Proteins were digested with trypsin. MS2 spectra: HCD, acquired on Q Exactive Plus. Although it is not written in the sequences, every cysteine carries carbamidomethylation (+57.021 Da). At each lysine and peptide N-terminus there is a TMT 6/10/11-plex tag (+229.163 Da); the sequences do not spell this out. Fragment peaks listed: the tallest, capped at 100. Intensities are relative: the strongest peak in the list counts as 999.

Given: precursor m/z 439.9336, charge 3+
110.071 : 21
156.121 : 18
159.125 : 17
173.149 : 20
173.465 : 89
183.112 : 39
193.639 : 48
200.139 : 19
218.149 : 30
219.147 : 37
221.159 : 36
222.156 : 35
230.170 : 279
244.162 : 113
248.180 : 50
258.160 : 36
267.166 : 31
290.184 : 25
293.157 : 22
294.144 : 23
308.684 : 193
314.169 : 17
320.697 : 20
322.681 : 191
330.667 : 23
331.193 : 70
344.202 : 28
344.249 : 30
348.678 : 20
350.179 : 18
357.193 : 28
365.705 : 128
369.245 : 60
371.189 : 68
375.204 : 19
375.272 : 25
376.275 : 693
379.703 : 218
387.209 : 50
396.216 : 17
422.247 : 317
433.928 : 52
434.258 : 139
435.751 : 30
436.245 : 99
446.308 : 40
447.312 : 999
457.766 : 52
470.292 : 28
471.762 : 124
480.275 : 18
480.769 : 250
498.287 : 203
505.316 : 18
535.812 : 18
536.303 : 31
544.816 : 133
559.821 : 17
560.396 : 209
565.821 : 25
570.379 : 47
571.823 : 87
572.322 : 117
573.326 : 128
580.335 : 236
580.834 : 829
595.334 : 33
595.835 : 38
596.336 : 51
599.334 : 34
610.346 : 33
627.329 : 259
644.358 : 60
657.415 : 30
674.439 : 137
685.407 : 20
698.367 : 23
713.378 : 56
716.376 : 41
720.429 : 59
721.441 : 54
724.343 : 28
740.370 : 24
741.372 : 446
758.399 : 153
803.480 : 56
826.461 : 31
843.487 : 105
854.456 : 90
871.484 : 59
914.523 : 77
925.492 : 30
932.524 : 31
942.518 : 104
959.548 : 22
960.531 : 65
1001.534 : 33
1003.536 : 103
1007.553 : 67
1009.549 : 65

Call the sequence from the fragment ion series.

Neutral precursor mass: 1316.779 Da, from m/z 439.9336 at charge 3+.

Start at 19.018 (water plus a proton) and follow the y series from the C-terminus:
y1 376.275: +357.257 = K(+229.16)
y2 447.312: +71.037 = A
y3 560.396: +113.084 = L/I
y4 674.439: +114.043 = N
y5 803.480: +129.041 = E
y6 932.524: +129.044 = E
Last y -> MH+ (whole peptide): 385.26 = R with the terminal +229.16

b ladder from the N-terminus, baseline proton = 1.007:
b? 644.358: +643.351 = an unread stretch
b? 758.399: +114.041 = N
b? 871.484: +113.085 = L/I
b? 942.518: +71.034 = A
How far from the last b ion to MH+ minus water? 357.26 = K(+229.16)

The matched peptide reads REENLAK and has a calculated mass of 1316.782 Da. The mass differences alone cannot distinguish L from I.

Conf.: 0.99
Peak annotations:
193.639: b1^2
230.170: whole tag
258.160: b2^2
314.169: b3-NH3^2
322.681: b3^2
371.189: b4-NH3^2
376.275: y1
379.703: b4^2
433.928: precursor-H2O^3
434.258: precursor-NH3^3
436.245: b5^2
447.312: y2
471.762: b6^2
498.287: b2-NH3
560.396: y3
627.329: b3-NH3
644.358: b3
657.415: y4-NH3
674.439: y4
741.372: b4-NH3
758.399: b4
803.480: y5
843.487: a5
854.456: b5-NH3
871.484: b5
914.523: a6
925.492: b6-NH3
932.524: y6
942.518: b6